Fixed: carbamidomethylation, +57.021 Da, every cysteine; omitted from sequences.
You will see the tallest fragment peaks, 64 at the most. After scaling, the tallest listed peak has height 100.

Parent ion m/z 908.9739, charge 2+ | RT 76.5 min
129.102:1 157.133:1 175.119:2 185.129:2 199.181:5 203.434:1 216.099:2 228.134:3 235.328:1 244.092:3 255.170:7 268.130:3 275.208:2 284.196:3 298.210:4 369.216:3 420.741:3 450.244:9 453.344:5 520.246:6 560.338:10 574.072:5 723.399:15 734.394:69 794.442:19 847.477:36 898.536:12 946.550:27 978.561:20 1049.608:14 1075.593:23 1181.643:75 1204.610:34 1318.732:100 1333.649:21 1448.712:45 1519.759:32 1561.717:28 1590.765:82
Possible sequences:
* LLAADEEEVLGGAVGAFR: very high
Elemental formula: C80H129N21O27; Share of listed intensity explained: 53%; Bonds covered: 11 of 17; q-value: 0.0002; Protein match: Uncharacterized protein (CHLRE_06g300550v5, A0A2K3DQY7); Organism: Chlamydomonas reinhardtii; Precursor neutral mass: 1815.933 Da; Residues whose order the peaks leave open: G11-V14, G15-F17
Labelled peaks: y16 = 1590.77 | y8 = 734.39 | y14 = 1448.71 | y9 = 847.48 | y12 = 1204.61 | y15 = 1519.76 | y10 = 946.55 | y11 = 1075.59 | y13 = 1333.65 | y4 = 450.24 | a2 = 199.18 | b3 = 298.21 | int. LGG = 228.13 | int. LA = 185.13 | y1 = 175.12 | int. LA-CO = 157.13

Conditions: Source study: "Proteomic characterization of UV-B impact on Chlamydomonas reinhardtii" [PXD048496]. Sample source (organism): Chlamydomonas reinhardtii. Experimental condition: material: cells, membrane-enriched pellet; treatment: UV-B; time: 16 h; medium: High Salt Medium. Digestion protease: trypsin. Instrument: Q Exactive HF.